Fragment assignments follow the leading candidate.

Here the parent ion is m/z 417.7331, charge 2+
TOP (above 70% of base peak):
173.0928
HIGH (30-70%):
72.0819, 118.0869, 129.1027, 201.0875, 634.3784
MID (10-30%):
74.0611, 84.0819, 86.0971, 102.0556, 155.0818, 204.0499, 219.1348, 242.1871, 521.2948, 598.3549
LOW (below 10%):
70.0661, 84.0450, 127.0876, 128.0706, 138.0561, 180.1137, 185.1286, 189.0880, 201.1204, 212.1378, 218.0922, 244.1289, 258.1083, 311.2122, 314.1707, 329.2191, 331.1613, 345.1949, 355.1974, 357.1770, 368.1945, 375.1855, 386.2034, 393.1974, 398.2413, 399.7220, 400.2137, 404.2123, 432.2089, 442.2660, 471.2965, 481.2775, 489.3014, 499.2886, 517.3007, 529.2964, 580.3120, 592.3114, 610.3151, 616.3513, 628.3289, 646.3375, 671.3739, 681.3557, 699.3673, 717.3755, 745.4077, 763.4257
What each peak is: imm(V) (72.0819) | imm(T) (74.0611) | imm(E-H2O) (84.0450) | imm(K-NH3) (84.0819) | imm(L/I) (86.0971) | imm(E) (102.0556) | y(1) (118.0869) | a(2) (173.0928) | internal-ST (189.0880) | b(2) (201.0875) | y(2)-H2O (201.1204) | y(2) (219.1348) | internal-LK (242.1871) | b(3) (314.1707) | internal-LKS (329.2191) | y(4)-H2O (375.1855) | y(4) (393.1974) | internal-KSST (404.2123) | b(4) (442.2660) | y(5) (521.2948) | b(5) (529.2964) | y(6) (634.3784) | b(7)-H2O (699.3673) | b(7) (717.3755) | y(7)-H2O (745.4077) | y(7) (763.4257)
Top hit: AELKSSTV
Chance of being right: 0.99
Other candidates: -
Mods: none
Theoretical neutral mass: 833.4494 Da
Neutral mass: 833.452 Da
Stretches of unproven order: none

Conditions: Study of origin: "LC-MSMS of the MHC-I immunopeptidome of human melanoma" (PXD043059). Sample from Homo sapiens. Experimental condition: extract: MHC class I immunoprecipitated peptides. Digestion protocol: none (no protease). Instrument of acquisition: orbitrap.